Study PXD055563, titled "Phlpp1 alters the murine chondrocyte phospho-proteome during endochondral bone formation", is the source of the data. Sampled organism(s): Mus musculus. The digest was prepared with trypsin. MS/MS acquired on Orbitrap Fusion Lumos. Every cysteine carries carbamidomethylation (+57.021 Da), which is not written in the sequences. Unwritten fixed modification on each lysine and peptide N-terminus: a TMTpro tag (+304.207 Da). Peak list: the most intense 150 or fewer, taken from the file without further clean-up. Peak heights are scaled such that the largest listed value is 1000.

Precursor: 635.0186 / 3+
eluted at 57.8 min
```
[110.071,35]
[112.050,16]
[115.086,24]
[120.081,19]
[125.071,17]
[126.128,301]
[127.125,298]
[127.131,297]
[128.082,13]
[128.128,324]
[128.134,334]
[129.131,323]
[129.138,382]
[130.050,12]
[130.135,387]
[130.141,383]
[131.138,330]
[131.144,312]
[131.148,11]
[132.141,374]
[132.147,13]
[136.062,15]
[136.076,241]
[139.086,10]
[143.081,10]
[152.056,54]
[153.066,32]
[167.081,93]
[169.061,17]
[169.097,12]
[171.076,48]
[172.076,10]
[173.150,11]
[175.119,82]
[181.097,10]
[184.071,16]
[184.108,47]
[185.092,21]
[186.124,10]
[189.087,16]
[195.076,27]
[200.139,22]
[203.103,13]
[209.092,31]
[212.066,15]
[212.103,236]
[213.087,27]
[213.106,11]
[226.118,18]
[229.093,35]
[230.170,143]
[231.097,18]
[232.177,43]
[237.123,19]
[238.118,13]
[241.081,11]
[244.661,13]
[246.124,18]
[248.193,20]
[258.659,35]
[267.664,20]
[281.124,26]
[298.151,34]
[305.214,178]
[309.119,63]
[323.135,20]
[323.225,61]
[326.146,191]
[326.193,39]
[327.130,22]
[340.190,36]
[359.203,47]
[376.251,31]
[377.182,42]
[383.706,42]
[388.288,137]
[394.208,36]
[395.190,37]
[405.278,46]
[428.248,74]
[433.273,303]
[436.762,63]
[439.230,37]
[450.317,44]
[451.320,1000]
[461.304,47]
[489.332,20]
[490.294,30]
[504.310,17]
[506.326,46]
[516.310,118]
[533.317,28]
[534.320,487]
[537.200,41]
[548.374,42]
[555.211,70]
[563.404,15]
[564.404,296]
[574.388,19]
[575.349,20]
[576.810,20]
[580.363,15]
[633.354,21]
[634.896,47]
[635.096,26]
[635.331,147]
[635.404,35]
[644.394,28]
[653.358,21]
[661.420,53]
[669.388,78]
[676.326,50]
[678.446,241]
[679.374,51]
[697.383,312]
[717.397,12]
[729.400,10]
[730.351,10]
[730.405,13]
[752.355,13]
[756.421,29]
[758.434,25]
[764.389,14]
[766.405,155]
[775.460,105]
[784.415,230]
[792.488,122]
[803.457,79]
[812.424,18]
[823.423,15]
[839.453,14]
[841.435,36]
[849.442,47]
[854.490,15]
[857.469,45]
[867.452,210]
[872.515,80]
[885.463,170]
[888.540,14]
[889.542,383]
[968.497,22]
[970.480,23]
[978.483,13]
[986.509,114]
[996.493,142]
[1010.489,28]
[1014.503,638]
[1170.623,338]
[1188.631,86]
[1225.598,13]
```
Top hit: QTYSTEPNNLK - near certain, 99%
Mods: only the fixed ones; Molecular formula: C71[13C]14H137N17[15N]4O27; Error: -0.2 ppm; Matched intensity: 76%; Cleavages seen: 10 of 10
Fragment annotation: 126.128 = tag reporter, 127.125 = tag reporter, 127.131 = tag reporter, 128.128 = tag reporter, 128.134 = tag reporter, 129.131 = tag reporter, 129.138 = tag reporter, 130.135 = tag reporter, 130.141 = tag reporter, 131.138 = tag reporter, 131.144 = tag reporter, 131.148 = tag reporter, 132.141 = tag reporter, 132.147 = tag reporter, 136.076 = Y immonium, 171.076 = int(ST-H2O), 184.108 = int(PN-CO), 189.087 = int(ST), 203.103 = int(TE-CO), 212.103 = int(PN), 213.087 = int(TE-H2O), 213.106 = int(PN) iso1, 229.093 = int(NN), 231.097 = int(TE), 305.214 = whole tag, 326.146 = int(PNN), 405.278 = a1, 433.273 = b1, 436.762 = y5-NH3^2, 439.230 = int(PNNL), 451.320 = y1, 506.326 = a2, 516.310 = b2-H2O, 534.320 = b2, 564.404 = y2, 661.420 = y3-NH3, 669.388 = a3, 678.446 = y3, 679.374 = b3-H2O, 697.383 = b3, 756.421 = a4, 766.405 = b4-H2O, 775.460 = y4-NH3, 784.415 = b4, 792.488 = y4, 857.469 = a5, 867.452 = b5-H2O, 872.515 = y5-NH3, 885.463 = b5, 889.542 = y5, 986.509 = a6, 996.493 = b6-H2O, 1014.503 = b6, 1225.598 = b8